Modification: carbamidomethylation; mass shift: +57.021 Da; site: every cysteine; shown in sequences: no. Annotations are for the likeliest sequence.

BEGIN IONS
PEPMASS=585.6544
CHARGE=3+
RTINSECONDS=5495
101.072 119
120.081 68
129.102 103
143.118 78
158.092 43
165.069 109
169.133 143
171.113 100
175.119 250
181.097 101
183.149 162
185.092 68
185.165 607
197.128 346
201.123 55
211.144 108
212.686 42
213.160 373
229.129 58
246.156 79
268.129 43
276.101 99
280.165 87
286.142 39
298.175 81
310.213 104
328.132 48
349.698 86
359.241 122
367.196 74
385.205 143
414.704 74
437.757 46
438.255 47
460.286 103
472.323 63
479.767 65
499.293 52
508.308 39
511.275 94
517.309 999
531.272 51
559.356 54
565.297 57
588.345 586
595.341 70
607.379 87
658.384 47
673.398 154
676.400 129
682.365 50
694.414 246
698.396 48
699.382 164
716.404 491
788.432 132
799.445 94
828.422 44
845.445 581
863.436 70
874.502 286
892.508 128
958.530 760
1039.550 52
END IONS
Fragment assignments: {"101.072": "immonium Q", "158.092": "y1-NH3+", "169.133": "a2+", "175.119": "y1+", "183.149": "internal PL-CO", "185.092": "internal PS", "197.128": "b2+", "201.123": "internal SL", "211.144": "internal PL", "229.129": "y2-NH3+", "246.156": "y2+", "268.129": "internal SPT-H2O", "276.101": "internal M(ox)Q", "280.165": "internal LPS-H2O", "286.142": "internal SPT", "298.175": "internal LPS", "310.213": "b3+", "349.698": "y7-H2O++", "359.241": "y3+", "385.205": "internal PSLS", "460.286": "y4+", "499.293": "y5-H2O+", "517.309": "y5+", "531.272": "y10++", "588.345": "y6+", "595.341": "internal PLPSLS", "607.379": "b6+", "676.400": "b7-H2O+", "694.414": "b7+", "698.396": "y7-H2O+", "699.382": "y7-NH3+", "716.404": "y7+", "799.445": "y8-CH4SO+", "863.436": "y8+", "874.502": "b9-H2O+", "892.508": "b9+", "1039.550": "b10+"}
Matches:
  VPLPSLSPTM(ox)QAGTIAR, 0.99
Modified residues: oxidation on M10
Cleavages seen: 12 of 16
Protein match: Dihydrolipoyllysine-residue acetyltransferase component of pyruvate dehydrogenase complex, mitochondrial (Dlat, Q8BMF4)
Location: 93-109
Taxon: Mus musculus
Order not shown by the fragments: V1-P2, P4-L6, P8-T9
Probably mixed in: LVLGDNSLAIR, 2+, precursor 585.85. Ions: b2+ 213.160, y4+ 472.323, y5+ 559.356, y6+ 673.398, y8+ 845.445, y9+ 958.530

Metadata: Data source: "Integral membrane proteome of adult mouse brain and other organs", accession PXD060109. The biological material was derived from Mus musculus. Membrane preparations extracted with 100 mM Na2CO3 pH 11, pellets solubilized in ComplexioLyte91, short SDS-PAGE, in-gel tryptic digestion; nanoLC C18 reversed-phase, LTQ Orbitrap XL (also Q Exactive HF-X), label-free quantification. The protease used was trypsin.